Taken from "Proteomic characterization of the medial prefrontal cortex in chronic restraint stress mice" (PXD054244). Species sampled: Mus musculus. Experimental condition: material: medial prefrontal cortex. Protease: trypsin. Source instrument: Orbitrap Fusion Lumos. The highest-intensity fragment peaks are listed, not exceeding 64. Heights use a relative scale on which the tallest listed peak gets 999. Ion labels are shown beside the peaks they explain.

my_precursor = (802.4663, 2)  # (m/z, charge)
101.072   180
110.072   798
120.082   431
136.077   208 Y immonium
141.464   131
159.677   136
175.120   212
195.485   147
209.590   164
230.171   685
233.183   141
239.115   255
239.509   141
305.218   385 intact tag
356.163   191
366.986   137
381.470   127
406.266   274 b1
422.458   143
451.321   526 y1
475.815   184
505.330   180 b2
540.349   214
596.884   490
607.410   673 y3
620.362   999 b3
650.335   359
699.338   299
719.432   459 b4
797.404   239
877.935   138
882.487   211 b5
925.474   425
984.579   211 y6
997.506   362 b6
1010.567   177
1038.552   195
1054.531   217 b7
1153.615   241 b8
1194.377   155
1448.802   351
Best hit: (+304.21)-TVDVYDGVK(+304.21)
Reliability: 99%
Close rivals: nothing close
Modifications: a TMTpro tag on the N-terminus and a TMTpro tag on K9; Monoisotopic mass: 1602.9114 Da; Intensity explained: 41%; Bonds covered: 8 of 8; Protein match: Kelch-like protein 3 (Klhl3, E0CZ16); Location: 363-371; Protein's organism: Mus musculus; Measured neutral mass: 1602.918 Da; Stretches of unproven order: none